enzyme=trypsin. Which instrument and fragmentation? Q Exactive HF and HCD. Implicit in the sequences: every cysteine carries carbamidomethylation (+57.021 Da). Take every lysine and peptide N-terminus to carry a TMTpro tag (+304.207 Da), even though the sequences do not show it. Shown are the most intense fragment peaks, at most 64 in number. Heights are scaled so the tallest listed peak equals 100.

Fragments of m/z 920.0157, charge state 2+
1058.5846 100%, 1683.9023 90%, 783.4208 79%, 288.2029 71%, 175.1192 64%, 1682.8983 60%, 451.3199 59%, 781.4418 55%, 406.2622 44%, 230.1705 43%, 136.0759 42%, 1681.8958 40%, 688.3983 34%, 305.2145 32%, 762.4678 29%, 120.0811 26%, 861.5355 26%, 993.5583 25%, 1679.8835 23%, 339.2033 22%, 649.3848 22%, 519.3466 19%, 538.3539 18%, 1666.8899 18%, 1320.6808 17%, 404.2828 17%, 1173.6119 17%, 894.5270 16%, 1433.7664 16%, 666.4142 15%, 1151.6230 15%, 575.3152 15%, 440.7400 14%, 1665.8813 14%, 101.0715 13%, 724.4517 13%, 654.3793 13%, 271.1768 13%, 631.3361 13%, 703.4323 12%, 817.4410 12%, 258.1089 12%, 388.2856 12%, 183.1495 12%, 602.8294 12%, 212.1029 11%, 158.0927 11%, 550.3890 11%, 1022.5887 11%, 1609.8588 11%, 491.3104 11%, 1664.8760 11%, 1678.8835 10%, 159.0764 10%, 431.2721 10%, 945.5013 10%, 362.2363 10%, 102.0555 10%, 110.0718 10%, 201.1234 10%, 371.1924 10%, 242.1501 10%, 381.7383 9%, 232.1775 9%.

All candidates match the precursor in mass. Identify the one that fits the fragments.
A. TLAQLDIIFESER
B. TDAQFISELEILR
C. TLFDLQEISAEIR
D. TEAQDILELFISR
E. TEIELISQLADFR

Choice C (TLFDLQEISAEIR).

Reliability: very strong, 99%
Peak assignments: 175.1192 y1; 288.2029 y2; 575.3152 y5; 688.3983 y6; 817.4410 y7; 945.5013 y8; 1058.5846 y9; 1173.6119 y10; 1320.6808 y11; 1433.7664 y12; 406.2622 b1; 519.3466 b2; 666.4142 b3; 781.4418 b4; 894.5270 b5; 1022.5887 b6; 1151.6230 b7; 158.0927 y1-NH3; 271.1768 y2-NH3; 371.1924 internal LQE; 101.0715 Q immonium; 102.0555 E immonium; 120.0811 F immonium; 305.2145 tag ion